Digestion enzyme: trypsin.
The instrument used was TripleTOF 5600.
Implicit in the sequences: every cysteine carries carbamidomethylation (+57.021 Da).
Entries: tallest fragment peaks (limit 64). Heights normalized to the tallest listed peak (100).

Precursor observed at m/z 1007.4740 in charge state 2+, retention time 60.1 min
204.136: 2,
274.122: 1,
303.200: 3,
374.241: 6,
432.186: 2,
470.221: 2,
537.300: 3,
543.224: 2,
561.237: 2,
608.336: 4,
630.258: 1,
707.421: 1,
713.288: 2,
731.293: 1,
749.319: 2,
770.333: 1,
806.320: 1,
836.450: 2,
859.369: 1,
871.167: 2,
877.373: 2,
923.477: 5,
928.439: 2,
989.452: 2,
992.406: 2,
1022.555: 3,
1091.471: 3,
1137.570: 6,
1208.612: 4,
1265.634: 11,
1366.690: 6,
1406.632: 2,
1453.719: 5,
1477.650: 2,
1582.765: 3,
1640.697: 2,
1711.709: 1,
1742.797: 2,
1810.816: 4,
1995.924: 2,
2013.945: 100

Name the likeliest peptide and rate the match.
SALCESTGADVSEVAYAVGK
Probability correct: 0.99

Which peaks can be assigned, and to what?
* 204.14 = y2
* 303.20 = y3
* 374.24 = y4
* 537.30 = y5
* 608.34 = y6
* 707.42 = y7
* 836.45 = y8
* 923.48 = y9
* 1022.56 = y10
* 1137.57 = y11
* 1208.61 = y12
* 1265.63 = y13
* 1366.69 = y14
* 1453.72 = y15
* 1582.77 = y16
* 1742.80 = y17
* 928.44 = y18++
* 432.19 = b4
* 561.24 = b5
* 749.32 = b7
* 806.32 = b8
* 877.37 = b9
* 992.41 = b10
* 1091.47 = b11
* 1406.63 = b14
* 1477.65 = b15
* 1640.70 = b16
* 1810.82 = b18
* 543.22 = b5-H2O
* 630.26 = b6-H2O
* 731.29 = b7-H2O
* 859.37 = b9-H2O
* 2013.95 = prec
* 274.12 = int. LC

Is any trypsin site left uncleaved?
No missed sites.

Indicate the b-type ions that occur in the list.
b4, b5, b7, b8, b9, b10, b11, b14, b15, b16 and b18.